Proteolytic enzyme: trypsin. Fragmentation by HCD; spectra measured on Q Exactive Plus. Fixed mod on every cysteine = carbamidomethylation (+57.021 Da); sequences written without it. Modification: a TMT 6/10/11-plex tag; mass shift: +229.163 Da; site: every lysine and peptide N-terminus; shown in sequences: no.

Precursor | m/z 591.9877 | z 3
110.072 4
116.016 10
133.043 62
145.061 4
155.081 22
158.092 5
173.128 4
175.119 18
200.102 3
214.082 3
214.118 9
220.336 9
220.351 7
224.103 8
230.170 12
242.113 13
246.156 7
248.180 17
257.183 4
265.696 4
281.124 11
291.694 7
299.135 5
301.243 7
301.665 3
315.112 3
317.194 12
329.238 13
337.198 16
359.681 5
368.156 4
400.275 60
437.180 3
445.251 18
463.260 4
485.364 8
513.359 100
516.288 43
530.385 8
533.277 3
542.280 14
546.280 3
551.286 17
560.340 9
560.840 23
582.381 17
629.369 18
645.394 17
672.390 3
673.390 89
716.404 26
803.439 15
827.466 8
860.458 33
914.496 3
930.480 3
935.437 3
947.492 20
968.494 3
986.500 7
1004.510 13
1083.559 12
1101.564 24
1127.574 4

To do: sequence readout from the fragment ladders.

In neutral form, the 3+ precursor at m/z 591.9877 has a mass of 1772.941 Da.

Beginning at water plus a proton (19.018), read the y ions from the C-terminus:
y1 175.119: +156.101 = R
y2 246.156: +71.037 = A
y3 317.194: +71.038 = A
y4 445.251: +128.057 = Q
y5 516.288: +71.037 = A
y6 629.369: +113.081 = L/I
y7 716.404: +87.035 = S
y8 803.439: +87.035 = S
y9 860.458: +57.019 = G
y10 947.492: +87.034 = S
y11 1004.510: +57.018 = G
y12 1101.564: +97.054 = P
Subtract the last y ion from the whole peptide (MH+): 672.38 = residues not identified by this step

The b ions, taken from the N-terminus, build up from a proton (1.007):
b1 329.238: +328.231 = V with the terminal +229.16
b2 400.275: +71.037 = A
b3 513.359: +113.084 = L/I
b4 673.390: +160.031 = C(+57.02)
b6 827.466: +154.076 = tentatively G + P, order unknown
b7 914.496: +87.030 = S

The peptide assignment is VAICPGSGSSLAQAAR, for which the calculated mass is 1772.941 Da. Caveat: nothing in these steps tells L from I.

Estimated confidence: 0.99
Matched peaks:
m/z 175.119: y1
m/z 246.156: y2
m/z 317.194: y3
m/z 445.251: y4
m/z 516.288: y5
m/z 629.369: y6
m/z 716.404: y7
m/z 803.439: y8
m/z 860.458: y9
m/z 947.492: y10
m/z 1004.510: y11
m/z 1101.564: y12
m/z 551.286: y12 2+
m/z 329.238: b1
m/z 400.275: b2
m/z 513.359: b3
m/z 673.390: b4
m/z 827.466: b6
m/z 914.496: b7
m/z 158.092: y1-NH3
m/z 986.500: y11-H2O
m/z 1083.559: y12-H2O
m/z 542.280: y12-H2O 2+
m/z 1127.574: b10-H2O
m/z 301.243: a1
m/z 485.364: a3
m/z 645.394: a4
m/z 145.061: internal-GS
m/z 155.081: internal-PG
m/z 200.102: internal-AQ
m/z 224.103: internal-PGS-H2O
m/z 242.113: internal-PGS
m/z 299.135: internal-PGSG
m/z 315.112: internal-CPG
m/z 133.043: imm(C(cam))
m/z 230.170: cleaved tag